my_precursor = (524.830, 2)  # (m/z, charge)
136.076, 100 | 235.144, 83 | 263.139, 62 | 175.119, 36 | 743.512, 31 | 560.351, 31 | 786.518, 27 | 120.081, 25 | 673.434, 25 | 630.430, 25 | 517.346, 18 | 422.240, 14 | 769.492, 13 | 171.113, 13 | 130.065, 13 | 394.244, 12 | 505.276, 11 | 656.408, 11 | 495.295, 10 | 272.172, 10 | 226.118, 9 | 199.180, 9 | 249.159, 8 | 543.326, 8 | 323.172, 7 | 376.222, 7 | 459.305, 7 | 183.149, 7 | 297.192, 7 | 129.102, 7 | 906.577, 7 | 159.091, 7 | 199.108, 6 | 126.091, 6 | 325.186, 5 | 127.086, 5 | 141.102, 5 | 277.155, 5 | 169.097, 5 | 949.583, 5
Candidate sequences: {"VYLLTLK[Carbamyl]R": "85%", "anything else": "15%"}
Molecular formula: C49H85N13O12
Theoretical neutral mass: 1047.6441 Da
Explained intensity: 61%
Bonds covered: 6 of 7
From protein: ubiquitinyl hydrolase 1 (PTSG_07883, F2UGL5)
Residues whose order the peaks leave open: L6-K7
Assignments:
136.076, 100 [Imm-Y] | 235.144, 83 [a2] | 263.139, 62 [b2] | 175.119, 36 [y1] | 743.512, 31 [n/a] | 560.351, 31 [y4] | 786.518, 27 [y6] | 120.081, 25 [n/a] | 673.434, 25 [y5] | 630.430, 25 [n/a] | 517.346, 18 [n/a] | 422.240, 14 [n/a] | 769.492, 13 [y6-NH3] | 171.113, 13 [n/a] | 130.065, 13 [n/a] | 394.244, 12 [n/a] | 505.276, 11 [n/a] | 656.408, 11 [y5-NH3] | 495.295, 10 [n/a] | 272.172, 10 [n/a] | 226.118, 9 [n/a] | 199.180, 9 [n/a] | 249.159, 8 [int YL-CO] | 543.326, 8 [y4-NH3] | 323.172, 7 [n/a] | 376.222, 7 [b3] | 459.305, 7 [y3] | 183.149, 7 [n/a] | 297.192, 7 [n/a] | 129.102, 7 [n/a] | 906.577, 7 [n/a] | 159.091, 7 [n/a] | 199.108, 6 [n/a] | 126.091, 6 [n/a] | 325.186, 5 [n/a] | 127.086, 5 [n/a] | 141.102, 5 [n/a] | 277.155, 5 [int YL] | 169.097, 5 [n/a] | 949.583, 5 [y7]

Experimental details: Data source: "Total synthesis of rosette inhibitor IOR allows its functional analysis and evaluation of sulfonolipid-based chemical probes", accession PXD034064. The proteins had been digested by trypsin.